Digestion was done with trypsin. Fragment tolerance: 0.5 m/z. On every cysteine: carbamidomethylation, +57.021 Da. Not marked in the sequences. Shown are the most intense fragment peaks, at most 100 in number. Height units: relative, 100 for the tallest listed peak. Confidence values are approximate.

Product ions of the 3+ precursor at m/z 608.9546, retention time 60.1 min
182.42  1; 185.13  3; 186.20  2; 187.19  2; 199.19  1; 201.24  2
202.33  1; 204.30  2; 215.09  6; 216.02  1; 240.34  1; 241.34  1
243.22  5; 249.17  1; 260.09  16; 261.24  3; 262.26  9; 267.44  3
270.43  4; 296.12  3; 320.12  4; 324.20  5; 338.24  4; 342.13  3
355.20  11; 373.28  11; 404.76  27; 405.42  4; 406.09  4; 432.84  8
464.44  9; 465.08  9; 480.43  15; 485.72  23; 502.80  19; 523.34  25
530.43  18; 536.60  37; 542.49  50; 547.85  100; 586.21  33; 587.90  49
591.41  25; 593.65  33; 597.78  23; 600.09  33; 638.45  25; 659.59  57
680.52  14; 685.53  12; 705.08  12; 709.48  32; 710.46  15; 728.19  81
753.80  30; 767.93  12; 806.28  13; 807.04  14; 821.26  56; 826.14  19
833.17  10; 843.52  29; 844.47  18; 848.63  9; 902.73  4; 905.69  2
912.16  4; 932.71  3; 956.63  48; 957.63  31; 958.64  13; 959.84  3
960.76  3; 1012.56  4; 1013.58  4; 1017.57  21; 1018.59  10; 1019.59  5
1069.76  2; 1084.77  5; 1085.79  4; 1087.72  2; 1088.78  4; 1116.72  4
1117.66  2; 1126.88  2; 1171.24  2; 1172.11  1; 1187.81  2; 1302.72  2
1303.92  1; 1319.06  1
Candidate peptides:
1. ALWHFSCDVADGKYR (confident)
Molecular formula: C82H117N23O23S; Calculated monoisotopic mass: 1823.8413 Da; Precursor error: +0.3 ppm; Backbone bonds with an ion: 13 of 14; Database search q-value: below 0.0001; Precursor neutral mass: 1823.842 Da; Order not fixed by the main ion series: A1-L2
Explained peaks: {"185.13": "b2", "262.26": "y4++", "270.43": "y7+++", "338.24": "y2", "355.20": "y6++", "404.76": "y7++", "485.72": "y12+++", "523.34": "y4", "542.49": "y9++", "547.85": "y13+++", "586.21": "y10++", "638.45": "y5", "659.59": "y11++", "680.52": "b12++", "709.48": "y6", "710.46": "y6 iso1", "728.19": "y12++", "821.26": "y13++", "826.14": "b14++", "902.73": "b7", "1017.57": "b8", "1018.59": "b8 iso1", "1116.72": "b9", "1117.66": "b9 iso1", "1302.72": "b11"}